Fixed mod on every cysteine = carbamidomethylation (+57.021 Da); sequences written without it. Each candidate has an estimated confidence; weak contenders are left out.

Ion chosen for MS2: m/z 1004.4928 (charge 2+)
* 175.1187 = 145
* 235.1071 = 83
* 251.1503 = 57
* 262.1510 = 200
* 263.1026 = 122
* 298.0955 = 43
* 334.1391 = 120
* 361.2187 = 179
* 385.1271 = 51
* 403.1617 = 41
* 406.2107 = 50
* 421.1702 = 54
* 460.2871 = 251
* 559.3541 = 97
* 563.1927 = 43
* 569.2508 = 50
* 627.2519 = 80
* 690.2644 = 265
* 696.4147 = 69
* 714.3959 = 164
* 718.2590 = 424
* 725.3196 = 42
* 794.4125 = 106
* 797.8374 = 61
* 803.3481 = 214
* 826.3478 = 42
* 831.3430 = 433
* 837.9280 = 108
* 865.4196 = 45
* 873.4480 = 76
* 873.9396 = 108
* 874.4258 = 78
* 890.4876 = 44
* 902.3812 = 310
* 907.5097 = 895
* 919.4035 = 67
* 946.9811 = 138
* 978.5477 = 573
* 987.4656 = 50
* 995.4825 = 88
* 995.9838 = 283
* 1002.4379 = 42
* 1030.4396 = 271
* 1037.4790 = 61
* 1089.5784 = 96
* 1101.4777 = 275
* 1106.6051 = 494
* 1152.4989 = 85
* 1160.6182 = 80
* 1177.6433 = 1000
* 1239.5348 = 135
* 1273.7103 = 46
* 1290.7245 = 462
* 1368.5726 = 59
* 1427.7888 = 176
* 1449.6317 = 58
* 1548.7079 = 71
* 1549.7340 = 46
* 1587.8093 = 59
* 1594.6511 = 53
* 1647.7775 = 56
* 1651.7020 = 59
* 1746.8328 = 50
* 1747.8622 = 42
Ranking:
1) DFASCHLAQAPNHVVVSR, confident, 99%
Mods: only the fixed ones; Molecular formula: C86H134N28O26S; Mass error: -1.7 ppm; Cleavages seen: 16 of 17; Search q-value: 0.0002; Residues the ladder does not order: P11-N12
Annotation:
y1: 175.1187
y2: 262.1510
y3: 361.2187
y4: 460.2871
y5: 559.3541
y6: 696.4147
y8: 907.5097
y9: 978.5477
y10: 1106.6051
y11: 1177.6433
y12: 1290.7245
y13: 1427.7888
y13++: 714.3959
y14: 1587.8093
y14++: 794.4125
y15++: 837.9280
y16++: 873.4480
y17++: 946.9811
b2: 263.1026
b3: 334.1391
b4: 421.1702
b6: 718.2590
b7: 831.3430
b8: 902.3812
b9: 1030.4396
b10: 1101.4777
b13: 1449.6317
b13++: 725.3196
b14: 1548.7079
b15: 1647.7775
b16: 1746.8328
y8-NH3: 890.4876
y10-NH3: 1089.5784
y11-NH3: 1160.6182
y12-NH3: 1273.7103
b4-H2O: 403.1617
b5-H2O: 563.1927
a2: 235.1071
a6: 690.2644
a7: 803.3481
precursor-H2O++: 995.4825
precursor-NH3++: 995.9838
internal-HL: 251.1503
internal-CH: 298.0955
internal-SCH: 385.1271

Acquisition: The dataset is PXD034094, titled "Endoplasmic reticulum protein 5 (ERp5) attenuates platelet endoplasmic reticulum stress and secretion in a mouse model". The sample is from Mus musculus. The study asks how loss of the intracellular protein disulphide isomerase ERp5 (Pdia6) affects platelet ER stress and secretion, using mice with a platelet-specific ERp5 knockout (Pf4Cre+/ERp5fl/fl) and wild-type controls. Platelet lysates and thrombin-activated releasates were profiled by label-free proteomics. Experimental condition: genotype: wild type; material: platelet releasate; treatment: thrombin 0.5 U/ml; time: 5 min; sex: male. Proteolysis: trypsin. The peptide ions were fragmented by HCD; the mass spectrometer was Q Exactive HF.